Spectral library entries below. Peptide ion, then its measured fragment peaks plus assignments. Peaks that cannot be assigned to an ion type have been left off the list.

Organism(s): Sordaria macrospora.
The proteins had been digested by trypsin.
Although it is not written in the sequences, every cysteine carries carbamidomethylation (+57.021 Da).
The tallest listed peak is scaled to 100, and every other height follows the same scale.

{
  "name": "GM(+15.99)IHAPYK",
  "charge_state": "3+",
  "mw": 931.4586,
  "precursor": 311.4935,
  "ms2": [[70.07,91,"imm P"],[74.06,7,"y1++"],[84.08,91,"imm K-NH3"],[110.07,48,"imm H"],[129.10,75,"y1-H2O"],[130.09,33,"y1-NH3"],[136.08,19,"imm Y"],[147.11,55,"y1"],[204.12,14,"y3++"],[205.07,14,"b2"],[308.17,19,"y5++"],[322.19,20,"internal-IHA"],[391.21,66,"b4-CH4SO"],[407.23,100,"y3"],[455.20,7,"b4"],[462.24,24,"b5-CH4SO"],[478.26,33,"y4"]]
}
Est. probability: 99%

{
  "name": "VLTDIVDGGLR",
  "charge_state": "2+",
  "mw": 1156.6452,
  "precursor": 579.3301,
  "ms2": [[86.10,72,"imm L/I"],[143.12,3,"internal-GL-CO"],[171.11,2,"internal-GL"],[175.12,10,"y1"],[185.16,100,"a2"],[187.14,4,"internal-LT-CO"],[197.13,2,"internal-LT-H2O"],[201.12,3,"internal-DI-CO"],[213.16,54,"b2"],[215.14,8,"internal-LT"],[217.08,8,"internal-TD"],[229.12,2,"internal-DI"],[312.15,5,"internal-LTD-H2O"],[314.21,4,"b3"],[330.17,14,"internal-LTD"],[402.25,45,"y4"],[411.22,6,"b4-H2O"],[429.23,10,"b4"],[517.27,31,"y5"],[524.31,2,"b5-H2O"],[542.32,2,"b5"],[570.82,4,"parent-NH3++"],[616.34,49,"y6"],[729.43,16,"y7"],[844.45,13,"y8"],[928.48,3,"y9-NH3"],[945.50,24,"y9"]]
}
Est. probability: 99%

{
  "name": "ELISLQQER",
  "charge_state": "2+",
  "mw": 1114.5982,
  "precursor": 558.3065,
  "ms2": [[84.04,3,"imm E-H2O"],[86.10,68,"imm L/I"],[101.07,3,"imm Q"],[102.06,4,"a1"],[173.13,9,"internal-IS-CO"],[175.12,12,"y1"],[183.11,5,"internal-IS-H2O"],[201.12,8,"internal-IS"],[215.14,46,"a2"],[225.12,9,"b2-H2O"],[242.15,1,"internal-LQ"],[243.13,30,"b2"],[304.16,4,"y2"],[338.21,4,"b3-H2O"],[356.22,1,"b3"],[415.20,2,"y3-NH3"],[425.24,6,"b4-H2O"],[432.22,13,"y3"],[542.27,5,"y4-H2O"],[543.25,5,"y4-NH3"],[560.28,30,"y4"],[673.36,24,"y5"],[742.38,3,"y6-H2O"],[743.37,4,"y6-NH3"],[760.40,100,"y6"],[855.47,1,"y7-H2O"],[873.48,33,"y7"]]
}
Est. probability: 99%

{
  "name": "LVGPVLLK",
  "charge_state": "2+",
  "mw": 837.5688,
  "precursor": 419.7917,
  "ms2": [[70.07,2,"imm P"],[72.08,30,"imm V"],[86.10,87,"imm L/I"],[127.09,3,"internal-GP-CO"],[129.10,3,"y1-H2O"],[130.09,1,"y1-NH3"],[147.11,6,"y1"],[155.08,4,"internal-GP"],[185.16,100,"a2"],[213.16,20,"b2"],[254.15,13,"internal-VGP"],[260.20,8,"y2"],[285.20,2,"y5++"],[310.21,3,"internal-PVL"],[339.24,11,"a4"],[367.23,19,"b4"],[373.28,11,"y3"],[466.30,1,"b5"],[569.40,5,"y5"],[626.42,63,"y6"],[725.49,9,"y7"]]
}
Est. probability: 99%

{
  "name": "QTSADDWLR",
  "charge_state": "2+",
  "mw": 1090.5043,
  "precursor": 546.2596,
  "ms2": [[84.04,11,"imm Q-NH3"],[86.10,5,"imm L/I"],[101.07,17,"a1"],[131.08,18,"internal-SA-CO"],[158.09,2,"y1-NH3"],[159.08,17,"internal-SA"],[175.12,49,"y1"],[202.12,11,"a2"],[212.10,26,"b2-H2O"],[213.09,11,"b2-NH3"],[230.11,12,"b2"],[256.09,4,"internal-SAD-H2O"],[271.18,9,"y2-NH3"],[274.10,6,"internal-SAD"],[288.20,25,"y2"],[299.14,1,"b3-H2O"],[300.12,11,"b3-NH3"],[370.17,2,"b4-H2O"],[371.15,2,"b4-NH3"],[389.13,4,"internal-SADD"],[474.28,69,"y3"],[485.20,12,"b5-H2O"],[537.25,51,"parent-H2O++"],[589.31,59,"y4"],[686.32,9,"y5-H2O"],[687.31,2,"y5-NH3"],[704.34,93,"y5"],[757.36,3,"y6-H2O"],[775.37,47,"y6"],[786.30,3,"b7-H2O"],[844.39,7,"y7-H2O"],[862.40,100,"y7"],[963.45,19,"y8"]]
}
Est. probability: 99%

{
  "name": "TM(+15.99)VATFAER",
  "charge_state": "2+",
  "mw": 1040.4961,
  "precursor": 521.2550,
  "ms2": [[72.08,9,"imm V"],[74.06,8,"a1"],[84.04,4,"imm E-H2O"],[120.08,3,"imm F"],[171.11,2,"internal-VA"],[175.12,20,"y1"],[185.09,19,"b2-CH4SO"],[219.12,6,"internal-M(+15.99)V-CO"],[231.08,8,"b2-H2O"],[247.11,3,"internal-M(+15.99)V"],[249.09,65,"b2"],[284.16,7,"b3-CH4SO"],[304.16,3,"y2"],[318.15,2,"internal-M(+15.99)VA"],[330.15,4,"b3-H2O"],[348.16,16,"b3"],[358.17,3,"y3-NH3"],[375.20,7,"y3"],[391.20,1,"a4"],[419.19,2,"b4"],[489.26,4,"parent-CH4SO++"],[505.24,3,"y4-NH3"],[623.31,39,"y5"],[676.34,5,"y6-H2O"],[694.35,86,"y6"],[775.40,5,"y7-H2O"],[776.39,2,"y7-NH3"],[793.42,100,"y7"],[876.46,2,"y8-CH4SO"],[940.45,2,"y8"]]
}
Est. probability: 99%